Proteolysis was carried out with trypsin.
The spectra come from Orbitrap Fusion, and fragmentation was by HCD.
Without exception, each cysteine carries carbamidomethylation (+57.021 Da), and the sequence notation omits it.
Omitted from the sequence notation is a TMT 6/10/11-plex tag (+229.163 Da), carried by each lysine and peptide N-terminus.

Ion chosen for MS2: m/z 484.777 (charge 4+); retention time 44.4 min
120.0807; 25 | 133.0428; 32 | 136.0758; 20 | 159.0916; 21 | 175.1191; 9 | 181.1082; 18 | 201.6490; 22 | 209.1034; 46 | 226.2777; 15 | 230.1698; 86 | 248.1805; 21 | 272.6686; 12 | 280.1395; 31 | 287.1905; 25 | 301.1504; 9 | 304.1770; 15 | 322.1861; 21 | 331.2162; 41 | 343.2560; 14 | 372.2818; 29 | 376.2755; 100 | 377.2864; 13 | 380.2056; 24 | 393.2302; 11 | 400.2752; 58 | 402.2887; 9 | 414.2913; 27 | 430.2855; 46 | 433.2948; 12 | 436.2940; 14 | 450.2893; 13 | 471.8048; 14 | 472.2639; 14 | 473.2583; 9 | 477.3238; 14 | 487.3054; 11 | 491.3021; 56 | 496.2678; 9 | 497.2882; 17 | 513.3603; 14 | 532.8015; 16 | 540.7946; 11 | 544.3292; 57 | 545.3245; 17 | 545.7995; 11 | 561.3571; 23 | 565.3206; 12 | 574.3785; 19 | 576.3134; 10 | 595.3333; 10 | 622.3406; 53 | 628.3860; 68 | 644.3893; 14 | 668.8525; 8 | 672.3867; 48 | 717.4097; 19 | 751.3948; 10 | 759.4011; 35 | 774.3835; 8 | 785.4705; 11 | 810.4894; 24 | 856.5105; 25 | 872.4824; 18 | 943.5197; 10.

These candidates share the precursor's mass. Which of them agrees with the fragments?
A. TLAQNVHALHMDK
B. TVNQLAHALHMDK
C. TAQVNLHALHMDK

Best fit: B

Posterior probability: 99%
Interpreted peaks: y1 = 376.2755, y2 = 491.3021, y3 = 622.3406, y4 = 759.4011, y4++ = 380.2056, y5 = 872.4824, y6 = 943.5197, y6++ = 472.2639, y7++ = 540.7946, y8++ = 576.3134, b1 = 331.2162, b2 = 430.2855, b3 = 544.3292, b4 = 672.3867, b5 = 785.4705, b6 = 856.5105, b7++ = 497.2882, b8++ = 532.8015, a2 = 402.2887, a4 = 644.3893, int(AHA) = 280.1395, int(LAH) = 322.1861, whole tag = 230.1698